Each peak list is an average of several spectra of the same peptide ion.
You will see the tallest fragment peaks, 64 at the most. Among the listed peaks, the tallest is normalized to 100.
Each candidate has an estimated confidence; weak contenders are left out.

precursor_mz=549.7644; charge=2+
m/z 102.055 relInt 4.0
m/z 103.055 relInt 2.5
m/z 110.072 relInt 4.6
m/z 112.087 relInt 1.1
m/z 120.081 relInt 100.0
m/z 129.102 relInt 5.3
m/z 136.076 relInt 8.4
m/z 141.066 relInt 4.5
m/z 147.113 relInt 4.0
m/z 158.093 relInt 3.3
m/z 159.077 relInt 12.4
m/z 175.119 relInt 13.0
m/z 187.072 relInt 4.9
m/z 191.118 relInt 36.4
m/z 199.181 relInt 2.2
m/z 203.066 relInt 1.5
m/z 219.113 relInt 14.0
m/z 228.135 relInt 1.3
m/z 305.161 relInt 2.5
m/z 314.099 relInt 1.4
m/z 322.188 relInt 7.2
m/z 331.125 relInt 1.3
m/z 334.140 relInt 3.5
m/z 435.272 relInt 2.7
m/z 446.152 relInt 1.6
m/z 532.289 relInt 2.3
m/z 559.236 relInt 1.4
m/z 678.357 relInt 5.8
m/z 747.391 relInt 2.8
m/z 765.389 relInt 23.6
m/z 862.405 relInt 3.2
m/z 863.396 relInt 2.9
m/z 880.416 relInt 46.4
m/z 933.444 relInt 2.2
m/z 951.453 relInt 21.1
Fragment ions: 175.119 -> y1, 322.188 -> y2, 435.272 -> y3, 678.357 -> y5, 765.389 -> y6, 880.416 -> y7, 951.453 -> y8, 219.113 -> b2, 334.140 -> b3, 158.093 -> y1-17, 305.161 -> y2-17, 532.289 -> y4-17, 862.405 -> y7-18, 863.396 -> y7-17, 933.444 -> y8-18, 191.118 -> a2, 159.077 -> internal AD-28, 187.072 -> internal AD, 203.066 -> internal DS, 228.135 -> internal NL, 331.125 -> internal SEN, 446.152 -> internal DSEN, 102.055 -> imm. E, 112.087 -> imm. R-17, 120.081 -> imm. F
Likeliest peptide: FADSENLFR
Match confidence: 0.99
Close rivals: none in contention
Elemental formula: C49H71N13O16
Calculated mass: 1097.5142 Da
Cleavages seen: 7 of 8
Residues whose order the peaks leave open: E5-N6

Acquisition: Taxon: Escherichia coli. Fragmentation technique: HCD.